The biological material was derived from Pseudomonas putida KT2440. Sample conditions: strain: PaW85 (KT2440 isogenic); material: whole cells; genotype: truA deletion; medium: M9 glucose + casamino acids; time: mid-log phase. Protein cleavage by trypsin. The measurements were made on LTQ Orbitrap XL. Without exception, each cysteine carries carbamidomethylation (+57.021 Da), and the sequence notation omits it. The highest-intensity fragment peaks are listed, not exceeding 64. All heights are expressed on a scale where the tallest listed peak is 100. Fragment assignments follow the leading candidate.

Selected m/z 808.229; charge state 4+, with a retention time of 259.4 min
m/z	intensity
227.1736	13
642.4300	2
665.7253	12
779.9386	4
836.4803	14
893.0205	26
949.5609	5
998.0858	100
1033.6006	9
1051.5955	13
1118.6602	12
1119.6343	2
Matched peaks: 227.1736 = b2 | 665.7253 = y16(3+) | 779.9386 = y12(2+) | 836.4803 = y13(2+) | 893.0205 = y14(2+) | 949.5609 = y15(2+) | 998.0858 = y16(2+) | 1033.6006 = y17(2+) | 1051.5955 = b10 | 1118.6602 = y19(2+)
What it could be:
1. LLLLDEPSLGLAPIIIQQIFDIIEQLRR: fairly confident
PTMs: none; Chemical formula: C150H253N37O41; Monoisotopic mass: 3228.8850 Da; Backbone bonds with an ion: 9 of 27; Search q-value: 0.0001; Protein's organism: Pseudomonas putida; Neutral mass: 3228.887 Da; Stretches of unproven order: L3-L9, Q17-R28